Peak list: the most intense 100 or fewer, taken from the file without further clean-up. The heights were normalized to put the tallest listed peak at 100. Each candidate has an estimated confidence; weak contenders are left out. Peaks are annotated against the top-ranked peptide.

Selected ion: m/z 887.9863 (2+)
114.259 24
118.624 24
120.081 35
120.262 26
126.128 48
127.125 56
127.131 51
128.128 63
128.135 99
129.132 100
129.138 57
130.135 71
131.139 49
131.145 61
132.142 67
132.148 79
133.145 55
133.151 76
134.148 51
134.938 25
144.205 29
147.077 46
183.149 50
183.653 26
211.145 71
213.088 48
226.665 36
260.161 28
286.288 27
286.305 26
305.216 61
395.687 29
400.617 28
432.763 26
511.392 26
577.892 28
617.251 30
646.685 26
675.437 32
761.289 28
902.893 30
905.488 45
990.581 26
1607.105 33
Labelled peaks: 147.08 y(1) | 260.16 y(2) | 675.44 b(4) | 905.49 b(6) | 305.22 cleaved tag | 126.13 reporter ion | 127.13 reporter ion | 127.13 reporter ion | 128.13 reporter ion | 128.14 reporter ion | 129.13 reporter ion | 129.14 reporter ion | 130.14 reporter ion | 131.14 reporter ion | 131.15 reporter ion | 132.14 reporter ion | 132.15 reporter ion | 133.15 reporter ion | 133.15 reporter ion | 134.15 reporter ion
Candidates, best first:
1. [TMTpro]-TVGIDDLTGEPLIQ (confidence 0.75)
Neutral mass: 1773.958 Da

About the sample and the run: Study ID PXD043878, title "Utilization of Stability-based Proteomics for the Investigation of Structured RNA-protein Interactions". The sample was sourced from Homo sapiens. Experimental condition: strain: LNCaP; material: nuclear lysate. The protease used was trypsin. Fragmentation: HCD; instrument: Orbitrap Exploris 480.